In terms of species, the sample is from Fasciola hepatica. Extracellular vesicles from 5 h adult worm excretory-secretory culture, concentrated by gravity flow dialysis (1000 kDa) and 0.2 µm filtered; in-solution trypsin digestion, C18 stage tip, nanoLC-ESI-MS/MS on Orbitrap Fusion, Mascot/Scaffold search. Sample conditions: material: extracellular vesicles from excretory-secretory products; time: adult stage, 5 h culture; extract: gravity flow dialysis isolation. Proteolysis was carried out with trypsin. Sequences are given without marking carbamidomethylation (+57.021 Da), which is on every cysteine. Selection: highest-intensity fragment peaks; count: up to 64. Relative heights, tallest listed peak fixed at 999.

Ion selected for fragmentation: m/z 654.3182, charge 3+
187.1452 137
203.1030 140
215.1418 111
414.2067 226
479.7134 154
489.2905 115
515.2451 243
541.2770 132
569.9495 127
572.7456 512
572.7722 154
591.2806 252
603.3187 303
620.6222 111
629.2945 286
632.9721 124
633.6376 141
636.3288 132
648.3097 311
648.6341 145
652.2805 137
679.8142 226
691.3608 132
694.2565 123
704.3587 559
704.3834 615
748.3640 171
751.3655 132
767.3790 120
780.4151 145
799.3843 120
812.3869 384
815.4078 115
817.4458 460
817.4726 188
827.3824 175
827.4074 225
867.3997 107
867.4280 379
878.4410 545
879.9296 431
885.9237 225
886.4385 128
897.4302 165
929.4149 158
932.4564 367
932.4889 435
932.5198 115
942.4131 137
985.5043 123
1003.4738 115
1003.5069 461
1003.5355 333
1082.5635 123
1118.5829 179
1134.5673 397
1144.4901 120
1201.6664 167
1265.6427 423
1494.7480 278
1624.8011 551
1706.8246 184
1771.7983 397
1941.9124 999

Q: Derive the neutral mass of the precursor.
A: 1959.933 Da, obtained as 3 × (m/z − 1.00728).

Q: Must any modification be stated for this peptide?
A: No reportable modification.

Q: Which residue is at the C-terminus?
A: R (arginine).

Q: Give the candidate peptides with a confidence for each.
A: TTEKTEHMADITNNLSR
Confidence: 99%

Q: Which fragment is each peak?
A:
y(6)	704.3587
b(10)++	572.7456
y(9)	1003.5069
y(7)	817.4458
y(8)	932.4889
y(15)++	879.9296
y(10)	1134.5673
prec-H2O+++	648.3097
y(5)	603.3187
b(11)++	629.2945
b(9)++	515.2451
b(12)++	679.8142
b(7)	827.3824
b(8)++	479.7134
prec-NH3+++	648.6341
b(2)	203.1030
y(13)++	751.3655
y(9)-H2O	985.5043
b(10)	1144.4901
y(14)++	815.4078

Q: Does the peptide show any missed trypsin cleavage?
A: The peptide has 1, after K4.